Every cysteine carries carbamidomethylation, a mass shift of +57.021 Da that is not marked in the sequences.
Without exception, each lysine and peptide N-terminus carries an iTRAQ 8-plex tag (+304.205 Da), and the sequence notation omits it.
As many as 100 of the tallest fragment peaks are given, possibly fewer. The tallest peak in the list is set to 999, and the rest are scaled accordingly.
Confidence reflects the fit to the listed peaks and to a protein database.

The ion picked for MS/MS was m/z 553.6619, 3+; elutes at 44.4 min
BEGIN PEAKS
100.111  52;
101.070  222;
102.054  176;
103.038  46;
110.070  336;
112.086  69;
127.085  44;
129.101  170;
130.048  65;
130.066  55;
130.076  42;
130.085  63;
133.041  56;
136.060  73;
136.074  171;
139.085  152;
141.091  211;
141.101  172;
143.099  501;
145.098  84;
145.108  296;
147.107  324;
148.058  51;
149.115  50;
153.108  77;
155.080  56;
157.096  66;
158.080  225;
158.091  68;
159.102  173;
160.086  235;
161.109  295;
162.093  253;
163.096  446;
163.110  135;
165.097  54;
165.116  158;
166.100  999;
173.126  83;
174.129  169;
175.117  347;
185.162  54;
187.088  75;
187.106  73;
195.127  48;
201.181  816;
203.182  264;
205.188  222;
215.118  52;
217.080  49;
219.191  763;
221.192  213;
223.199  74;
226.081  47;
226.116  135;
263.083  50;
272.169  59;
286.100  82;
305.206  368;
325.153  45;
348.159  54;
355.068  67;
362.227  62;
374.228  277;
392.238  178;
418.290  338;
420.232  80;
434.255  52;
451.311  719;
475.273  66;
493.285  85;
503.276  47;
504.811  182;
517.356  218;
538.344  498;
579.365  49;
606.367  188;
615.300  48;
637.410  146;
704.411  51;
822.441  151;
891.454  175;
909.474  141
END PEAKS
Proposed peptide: STLTDSLVSK
How sure: 90%
Not ruled out: -
Molecular formula: C58[13C]14H127N17[15N]2O24; Intensity explained: 19%; From protein: Eukaryotic translation elongation factor 2 (eEF2, P13060); Protein's organism: Drosophila melanogaster; Precursor neutral mass: 1657.964 Da
Annotation:
ion	m/z
tag ion	305.206
b1	392.238
y1	451.311
b2-H2O	475.273
b2	493.285
y2	538.344
b3	606.367
y3	637.410
b5	822.441
b6-H2O	891.454
b6	909.474

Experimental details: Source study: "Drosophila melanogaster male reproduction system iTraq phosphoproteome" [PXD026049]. The biological material was derived from Drosophila melanogaster. Recorded for this sample: material: male reproductive system (testis, accessory gland, ejaculatory duct, ejaculatory bulb); extract: TiO2 phosphopeptide enrichment; mixed conditions: Wolbachia wMel-infected and uninfected males, 3 replicates each. The protein sample was treated with trypsin for digestion. The fragmentation method was HCD, and the measurements were made on Q Exactive HF.